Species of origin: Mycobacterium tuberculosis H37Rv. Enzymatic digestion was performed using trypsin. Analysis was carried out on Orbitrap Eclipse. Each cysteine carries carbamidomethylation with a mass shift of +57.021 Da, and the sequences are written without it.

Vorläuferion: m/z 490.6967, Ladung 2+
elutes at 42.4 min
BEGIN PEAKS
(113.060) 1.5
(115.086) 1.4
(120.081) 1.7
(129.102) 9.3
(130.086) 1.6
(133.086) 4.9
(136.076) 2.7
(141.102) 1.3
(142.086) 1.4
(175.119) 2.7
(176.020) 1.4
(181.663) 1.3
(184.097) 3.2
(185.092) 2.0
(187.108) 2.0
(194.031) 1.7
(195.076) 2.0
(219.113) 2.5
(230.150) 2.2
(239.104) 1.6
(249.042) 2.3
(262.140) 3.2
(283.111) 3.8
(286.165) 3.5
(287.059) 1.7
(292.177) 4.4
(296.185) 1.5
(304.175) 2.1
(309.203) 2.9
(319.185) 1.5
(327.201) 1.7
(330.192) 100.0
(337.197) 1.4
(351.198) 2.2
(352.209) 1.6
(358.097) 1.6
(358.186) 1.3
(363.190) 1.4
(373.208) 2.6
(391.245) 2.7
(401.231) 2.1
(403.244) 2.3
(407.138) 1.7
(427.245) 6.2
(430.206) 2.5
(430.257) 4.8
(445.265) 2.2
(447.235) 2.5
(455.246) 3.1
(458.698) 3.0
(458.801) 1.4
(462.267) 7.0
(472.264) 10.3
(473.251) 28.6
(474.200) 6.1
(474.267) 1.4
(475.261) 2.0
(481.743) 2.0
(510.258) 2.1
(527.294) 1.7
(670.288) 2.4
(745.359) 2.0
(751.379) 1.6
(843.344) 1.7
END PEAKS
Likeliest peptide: M(ox)YCFTKD
Confidence in the match: 90%
Lower-ranked matches: none close
PTMs: oxidation on M1; Theoretical neutral mass: 979.3779 Da; Error: +0.9 ppm; Protein match: Phthiotriol/phenolphthiotriol dimycocerosates methyltransferase (Rv2952, P9WIN3); Organism: Mycobacterium tuberculosis; Precursor neutral mass: 979.379 Da
Fragment annotation: 120.081 [immonium F] | 136.076 [immonium Y] | 262.140 [y2] | 283.111 [a2] | 363.190 [y3] | 407.138 [b3-64] | 458.698 [precursor-64^2+] | 510.258 [y4] | 670.288 [y5]